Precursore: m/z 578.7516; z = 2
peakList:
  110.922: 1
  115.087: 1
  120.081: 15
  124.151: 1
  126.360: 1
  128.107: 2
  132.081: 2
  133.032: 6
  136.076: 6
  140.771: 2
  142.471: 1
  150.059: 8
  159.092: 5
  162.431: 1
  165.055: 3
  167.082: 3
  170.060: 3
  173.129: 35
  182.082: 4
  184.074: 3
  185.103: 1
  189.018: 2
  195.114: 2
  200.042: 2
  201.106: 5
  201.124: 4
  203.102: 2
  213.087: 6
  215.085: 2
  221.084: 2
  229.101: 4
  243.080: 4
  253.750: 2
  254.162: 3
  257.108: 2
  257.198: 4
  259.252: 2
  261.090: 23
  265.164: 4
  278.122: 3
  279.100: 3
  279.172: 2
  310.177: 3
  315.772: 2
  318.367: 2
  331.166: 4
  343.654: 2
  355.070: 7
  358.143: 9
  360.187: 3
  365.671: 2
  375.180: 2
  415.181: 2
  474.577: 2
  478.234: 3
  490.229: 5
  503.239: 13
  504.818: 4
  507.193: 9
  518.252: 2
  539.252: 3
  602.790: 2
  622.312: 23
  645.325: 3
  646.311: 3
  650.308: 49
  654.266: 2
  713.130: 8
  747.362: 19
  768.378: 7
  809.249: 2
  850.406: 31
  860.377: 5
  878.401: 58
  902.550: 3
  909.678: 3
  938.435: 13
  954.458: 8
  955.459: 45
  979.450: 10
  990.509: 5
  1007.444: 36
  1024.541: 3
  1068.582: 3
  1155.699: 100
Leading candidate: SRMQFPMEM
Confidence: 0.99
PTMs: none
Molecular formula: C48H77N13O14S3
Intensity explained: 44%
Bonds covered: 6 of 8
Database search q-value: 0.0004
Source protein: Collagen alpha-1(XVI) chain (COL16A1, Q07092)
Precursor neutral mass: 1155.489 Da
Labelled peaks:
- 150.059: y1
- 279.100: y2
- 507.193: y4
- 654.266: y5
- 375.180: b3
- 503.239: b4
- 650.308: b5
- 747.362: b6
- 878.401: b7
- 1007.444: b8
- 261.090: y2-18
- 365.671: b6-17^2
- 622.312: a5
- 850.406: a7
- 979.450: a8
- 358.143: PME internal
- 120.081: Imm-F

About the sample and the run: In terms of species, the sample is from Homo sapiens. Experimental condition: material: primary tumor tissue (colon); clinical group: colorectal adenocarcinoma; extract: HLA class I peptides (W6/32 immunoprecipitation). No protease was used to prepare these peptides. These spectra were measured on Orbitrap Ascend.